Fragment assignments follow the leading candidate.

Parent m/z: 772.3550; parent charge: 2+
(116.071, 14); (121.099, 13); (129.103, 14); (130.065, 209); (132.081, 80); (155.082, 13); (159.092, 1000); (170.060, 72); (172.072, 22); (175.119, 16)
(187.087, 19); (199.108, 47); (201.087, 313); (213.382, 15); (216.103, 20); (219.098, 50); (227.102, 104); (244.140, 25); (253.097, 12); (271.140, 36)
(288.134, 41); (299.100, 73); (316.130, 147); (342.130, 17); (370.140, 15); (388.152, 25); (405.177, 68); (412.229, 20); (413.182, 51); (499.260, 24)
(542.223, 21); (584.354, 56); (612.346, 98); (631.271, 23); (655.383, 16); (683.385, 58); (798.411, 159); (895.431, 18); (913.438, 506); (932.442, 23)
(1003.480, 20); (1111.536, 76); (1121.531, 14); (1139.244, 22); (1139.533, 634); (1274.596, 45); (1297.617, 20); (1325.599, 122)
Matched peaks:
* 219.098 = y2 +EA
* 405.177 = y3 +W
* 631.271 = y5 +PE
* 244.140 = b2 +RS
* 412.229 = b4 +PA
* 499.260 = b5 +S
* 612.346 = b6 +I
* 683.385 = b7 +A
* 798.411 = b8 +D
* 913.438 = b9 +D
* 1139.533 = b11 +PE
* 201.087 = y2-H2O
* 895.431 = b9-H2O
* 1121.531 = b11-H2O
* 584.354 = a6
* 1111.536 = a11
* 199.108 = internal PE-CO
* 227.102 = internal PE
* 288.134 = internal EW-CO
* 316.130 = internal EW
* 342.130 = internal DPE
* 413.182 = internal PEW
* 542.223 = internal PEWE
* 159.092 = W immonium
Putative IDs:
* RSPASIADDPEWEA (confidence 0.99)
PTMs: none | Elemental formula: C66H98N18O25 | Calculated mass: 1542.6951 Da | Matched intensity: 79% | Bonds covered: 9 of 13
Looks chimeric with: NGVAEAAIDAANDASR (2+), giving b2 172.072, y1 175.119, b3 271.140, y9 932.442, y10 1003.480, y13 1274.596

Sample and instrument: Taxon: Microbacterium sp. Experimental condition: strain: HG3. Digestion of the proteins employed trypsin. For these measurements the instrument was Q Exactive HF.